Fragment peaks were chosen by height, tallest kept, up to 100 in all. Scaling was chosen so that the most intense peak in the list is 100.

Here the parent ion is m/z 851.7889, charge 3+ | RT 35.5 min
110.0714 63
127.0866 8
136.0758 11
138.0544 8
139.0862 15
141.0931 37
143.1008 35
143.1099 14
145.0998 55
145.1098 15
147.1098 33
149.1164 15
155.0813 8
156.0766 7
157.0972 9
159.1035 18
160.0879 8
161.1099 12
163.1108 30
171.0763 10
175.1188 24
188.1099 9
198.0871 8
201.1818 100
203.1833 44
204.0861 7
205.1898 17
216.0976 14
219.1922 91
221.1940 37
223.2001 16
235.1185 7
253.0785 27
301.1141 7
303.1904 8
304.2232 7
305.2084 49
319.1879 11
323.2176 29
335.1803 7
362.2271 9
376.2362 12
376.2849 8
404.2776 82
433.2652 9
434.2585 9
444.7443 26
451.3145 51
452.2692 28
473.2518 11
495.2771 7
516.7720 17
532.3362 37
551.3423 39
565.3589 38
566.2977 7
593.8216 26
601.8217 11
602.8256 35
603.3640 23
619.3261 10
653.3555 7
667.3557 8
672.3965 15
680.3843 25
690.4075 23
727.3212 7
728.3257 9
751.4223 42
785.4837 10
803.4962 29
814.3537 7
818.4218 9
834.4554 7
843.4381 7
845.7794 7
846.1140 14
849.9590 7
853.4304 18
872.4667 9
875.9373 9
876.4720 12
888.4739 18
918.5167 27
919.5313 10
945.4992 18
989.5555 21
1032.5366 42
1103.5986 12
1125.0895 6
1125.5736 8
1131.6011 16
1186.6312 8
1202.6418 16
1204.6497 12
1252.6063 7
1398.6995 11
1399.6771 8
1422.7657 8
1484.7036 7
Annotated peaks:
110.0714,H immonium
301.1141,int. N(deam)AN
376.2849,a1
404.2776,b1
444.7443,y5++
451.3145,y1
473.2518,y6++
516.7720,y7++
532.3362,b2
565.3589,y2
566.2977,y8++
601.8217,y9++
672.3965,b4-H2O
680.3843,y3
690.4075,b4
751.4223,y4
785.4837,b5-H2O
803.4962,b5
818.4218,y13++
845.7794,p-H2O+++
846.1140,p-NH3+++
875.9373,y14++
888.4739,y5
918.5167,b6
945.4992,y6
989.5555,b7
1032.5366,y7
1103.5986,b8
1131.6011,y8
1186.6312,b9-H2O
1202.6418,y9
1204.6497,b9
1422.7657,b11
Candidate sequences:
1) (itraq8)-VQASLN(deam)ANTFAVSGHADNK(itraq8)	near certain, 99%
Modifications: an iTRAQ 8-plex tag on the N-terminus, deamidation on N6 and an iTRAQ 8-plex tag on K19; Elemental formula: C96[13C]14H177N31[15N]2O36; Precursor mass error: +0.2 ppm; Intensity explained: 38%; Bonds covered: 17 of 18; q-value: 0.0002; Protein's organism: Penaeus vannamei; Observed mass: 2552.345 Da; Order taken from the database: A3-S4

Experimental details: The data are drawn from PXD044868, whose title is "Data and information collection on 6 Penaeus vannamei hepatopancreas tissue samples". Source organism: Penaeus vannamei. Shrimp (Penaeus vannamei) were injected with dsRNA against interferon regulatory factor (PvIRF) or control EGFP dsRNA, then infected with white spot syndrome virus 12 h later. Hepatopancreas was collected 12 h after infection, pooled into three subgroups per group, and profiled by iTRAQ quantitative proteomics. The sample: material: hepatopancreas; treatment: white spot syndrome virus infection; time: 12 h post infection. Proteolysis: trypsin. What were the spectra measured on? Q Exactive HF.